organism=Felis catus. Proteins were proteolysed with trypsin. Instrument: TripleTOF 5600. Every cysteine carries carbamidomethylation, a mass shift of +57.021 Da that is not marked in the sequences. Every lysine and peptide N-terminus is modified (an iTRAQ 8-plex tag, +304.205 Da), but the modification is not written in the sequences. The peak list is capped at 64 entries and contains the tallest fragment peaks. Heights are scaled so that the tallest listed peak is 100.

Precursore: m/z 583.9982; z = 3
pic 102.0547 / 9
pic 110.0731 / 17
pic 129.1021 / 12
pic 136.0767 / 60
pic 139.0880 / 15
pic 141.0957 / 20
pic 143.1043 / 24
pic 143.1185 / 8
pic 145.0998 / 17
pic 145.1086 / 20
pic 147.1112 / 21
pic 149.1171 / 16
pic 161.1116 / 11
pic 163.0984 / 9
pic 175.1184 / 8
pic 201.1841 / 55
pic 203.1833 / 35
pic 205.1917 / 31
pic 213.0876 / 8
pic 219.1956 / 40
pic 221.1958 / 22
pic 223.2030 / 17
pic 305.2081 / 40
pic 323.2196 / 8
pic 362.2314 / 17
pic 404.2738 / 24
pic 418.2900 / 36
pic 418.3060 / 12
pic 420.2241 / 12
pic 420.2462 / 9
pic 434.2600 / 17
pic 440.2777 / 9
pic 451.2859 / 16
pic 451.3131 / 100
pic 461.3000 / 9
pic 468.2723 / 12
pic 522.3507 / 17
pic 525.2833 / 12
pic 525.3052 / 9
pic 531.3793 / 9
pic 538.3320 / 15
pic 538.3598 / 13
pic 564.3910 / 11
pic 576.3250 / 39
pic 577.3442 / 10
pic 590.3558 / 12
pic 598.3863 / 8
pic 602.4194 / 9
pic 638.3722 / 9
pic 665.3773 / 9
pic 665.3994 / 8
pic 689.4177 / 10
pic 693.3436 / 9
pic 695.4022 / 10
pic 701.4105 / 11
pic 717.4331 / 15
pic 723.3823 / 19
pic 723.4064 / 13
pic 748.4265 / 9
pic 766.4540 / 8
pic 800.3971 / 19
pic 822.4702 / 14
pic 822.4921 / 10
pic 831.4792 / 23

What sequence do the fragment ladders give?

For precursor m/z 583.9982 and charge 3+: neutral mass 1748.973 Da.

The y series goes from the C-terminus, and its starting value is water plus a proton (19.018):
y1 451.3131: +432.2953 = K(+304.21)
y2 538.3598: +87.0467 = S
y3 701.4105: +163.0507 = Y
Going from the last y ion to the whole peptide (MH+): 1048.57 = an unread stretch

The b-ion series, read from the N-terminus, with a start of 1.007 (one proton):
b1 362.2314: +361.2241 = G with the terminal +304.21
b2 461.3000: +99.0686 = V
b3 576.3250: +115.0250 = D
b4 723.4064: +147.0814 = F
b5 822.4702: +99.0638 = V

Between the cleavages of b 822.4702 and y 701.4105, by the precursor mass: 227.11 = an unread stretch

Together the steps give GVDFV[227.11]YSK, with each open stretch written as its mass.

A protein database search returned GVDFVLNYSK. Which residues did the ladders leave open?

The gap of 227.11 is LN, calculated 227.127.
Total: 1748.992 Da calculated, 1748.973 Da from the precursor.

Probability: 99%
Ion assignments: y_1 (451.3131), immonium Y (136.0767), b_3 (576.3250), b_1 (362.2314), b_5 (822.4702), y_2 (538.3598), b_4 (723.4064), y_3 (701.4105), a_4 (695.4022), b_2 (461.3000)